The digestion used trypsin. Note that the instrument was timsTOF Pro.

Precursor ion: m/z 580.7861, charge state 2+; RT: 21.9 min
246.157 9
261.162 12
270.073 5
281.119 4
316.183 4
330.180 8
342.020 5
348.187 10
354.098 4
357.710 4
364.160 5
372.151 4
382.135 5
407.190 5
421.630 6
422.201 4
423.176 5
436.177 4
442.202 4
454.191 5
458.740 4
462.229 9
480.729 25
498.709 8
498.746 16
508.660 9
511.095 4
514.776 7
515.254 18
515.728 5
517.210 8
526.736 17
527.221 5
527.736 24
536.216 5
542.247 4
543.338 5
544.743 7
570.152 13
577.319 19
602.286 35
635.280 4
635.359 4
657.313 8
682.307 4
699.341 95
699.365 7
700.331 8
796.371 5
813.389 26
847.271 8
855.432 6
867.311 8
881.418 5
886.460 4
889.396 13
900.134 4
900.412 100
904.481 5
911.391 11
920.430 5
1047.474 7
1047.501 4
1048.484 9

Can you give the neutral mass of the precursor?
1159.558 Da, i.e. (m/z − 1.00728) × 2.

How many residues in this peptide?
11 residues long.

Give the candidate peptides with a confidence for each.
IFSNPSGPDAR
Estimated confidence: very strong, 99%

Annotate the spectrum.
246.157 y2+, 515.254 y5+, 602.286 y6+, 699.341 y7+, 813.389 y8+, 407.190 y8++, 900.412 y9+, 1047.474 y10+, 261.162 b2+, 348.187 b3+, 462.229 b4+, 682.307 y7-NH3+, 796.371 y8-NH3+, 442.202 y9-NH3++, 515.728 y10-NH3++, 330.180 b3-H2O+, 542.247 b5-NH3+, 454.191 internal PSGPD

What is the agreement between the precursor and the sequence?
Error -3.9 ppm vs. calculated m/z 580.7884.

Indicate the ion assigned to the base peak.
Assignment for m/z 900.412: y9+, i.e. the last 9 residues (SNPSGPDAR), charge 1+.

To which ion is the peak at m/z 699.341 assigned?
The peak at m/z 699.341 is y7+: the last 7 residues (PSGPDAR), charge 1+.